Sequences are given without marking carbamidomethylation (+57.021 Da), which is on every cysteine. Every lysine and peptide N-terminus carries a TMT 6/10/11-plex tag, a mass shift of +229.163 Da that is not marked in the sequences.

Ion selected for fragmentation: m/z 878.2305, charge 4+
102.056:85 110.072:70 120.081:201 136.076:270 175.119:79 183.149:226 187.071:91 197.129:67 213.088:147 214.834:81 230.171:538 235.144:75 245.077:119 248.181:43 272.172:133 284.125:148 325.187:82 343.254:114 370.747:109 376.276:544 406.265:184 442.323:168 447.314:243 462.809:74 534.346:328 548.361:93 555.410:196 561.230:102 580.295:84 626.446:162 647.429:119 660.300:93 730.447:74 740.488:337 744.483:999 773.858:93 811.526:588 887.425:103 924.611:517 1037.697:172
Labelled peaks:
m/z 102.056: imm E
m/z 120.081: imm F
m/z 136.076: imm Y
m/z 187.071: int(EG)
m/z 197.129: int(VP)
m/z 213.088: int(PD)
m/z 230.171: intact tag
m/z 245.077: int(ED)
m/z 284.125: int(PDA)
m/z 343.254: b1
m/z 376.276: y1
m/z 442.323: b2
m/z 447.314: y2
m/z 534.346: y3
m/z 555.410: b3
m/z 561.230: int(PDAYN)
m/z 626.446: b4
m/z 647.429: y4
m/z 660.300: int(PDAYNV)
m/z 740.488: b5
m/z 744.483: y5
m/z 811.526: b6
m/z 924.611: b7
m/z 1037.697: b8
Potential peptides: {"LVIANALIEDEGEYVFTPDAYNVPLSAK": "90%"}
Modifications: only the fixed ones; Formula: C156[13C]8H255N33[15N]2O49; Calculated monoisotopic mass: 3508.8747 Da; Matched intensity: 80%; Neutral mass: 3508.893 Da

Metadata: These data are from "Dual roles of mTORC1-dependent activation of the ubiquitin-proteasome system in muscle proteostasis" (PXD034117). Biological source: Mus musculus. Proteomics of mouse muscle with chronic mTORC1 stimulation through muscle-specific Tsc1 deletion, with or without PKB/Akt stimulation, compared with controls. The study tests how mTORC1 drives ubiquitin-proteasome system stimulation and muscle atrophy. Conditions of this sample: material: skeletal muscle. Peptides were produced with trypsin as the protease. Instrument: Q Exactive HF.